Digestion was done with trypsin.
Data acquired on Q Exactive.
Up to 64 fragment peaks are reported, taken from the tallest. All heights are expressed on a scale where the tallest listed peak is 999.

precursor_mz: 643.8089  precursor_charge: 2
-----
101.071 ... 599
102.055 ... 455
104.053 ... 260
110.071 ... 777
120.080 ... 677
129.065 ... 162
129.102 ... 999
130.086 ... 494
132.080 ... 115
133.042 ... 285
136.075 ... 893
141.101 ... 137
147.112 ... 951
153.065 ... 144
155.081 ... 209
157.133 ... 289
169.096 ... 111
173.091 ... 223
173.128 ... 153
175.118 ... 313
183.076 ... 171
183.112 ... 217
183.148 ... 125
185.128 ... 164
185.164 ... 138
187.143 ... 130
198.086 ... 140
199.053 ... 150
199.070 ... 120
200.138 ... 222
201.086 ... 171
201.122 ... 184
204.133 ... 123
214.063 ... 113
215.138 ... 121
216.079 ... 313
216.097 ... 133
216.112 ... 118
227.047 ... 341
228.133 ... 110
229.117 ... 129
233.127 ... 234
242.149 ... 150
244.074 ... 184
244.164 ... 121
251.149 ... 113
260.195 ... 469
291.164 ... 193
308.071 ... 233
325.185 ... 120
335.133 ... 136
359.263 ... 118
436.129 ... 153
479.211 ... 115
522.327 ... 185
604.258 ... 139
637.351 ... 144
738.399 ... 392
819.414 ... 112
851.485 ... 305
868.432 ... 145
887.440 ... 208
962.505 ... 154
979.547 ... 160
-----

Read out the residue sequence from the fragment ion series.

Precursor: m/z 643.8089; charge: 2+; neutral mass: 1285.603 Da.

y series, read from the C-terminus, starting from water plus a proton (19.018):
y1 147.112: +128.094 = K
y2 260.195: +113.083 = L/I
y3 359.263: +99.068 = V
y4 522.327: +163.064 = Y
y5 637.351: +115.024 = D
y6 738.399: +101.048 = T
y7 851.485: +113.086 = L/I
y8 979.547: +128.062 = Q
The whole peptide (MH+) lies 307.06 above the last y ion, matching possibly C(+57.02) + M(+15.99) (order not shown)

Stepping through the b ions from the N-terminus, beginning from a proton (1.007):
b2 308.071: +307.064 = possibly C(+57.02) + M(+15.99) (order not shown)
b3 436.129: +128.058 = Q

From these steps alone: {307.064}QLTDYVLK. L = Leu or Ile.

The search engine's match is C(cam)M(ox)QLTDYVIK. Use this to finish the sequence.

Gap 307.064 -> C(cam)M(ox) (307.066)
Whole peptide: calculated 1285.605 Da, measured 1285.603.

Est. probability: 99%
Fragment annotation:
y1-18	129.102
y1	147.112
Imm-Y	136.075
Imm-Q	101.071
y1-17	130.086
y2	260.195
y6	738.399
y7	851.485
a1	133.042
Imm-M	104.053
b2	308.071
y4	522.327
b2-64	244.074
y8	979.547
y8-17	962.505
b3	436.129
y5	637.351
y3	359.263
internal TDYV	479.211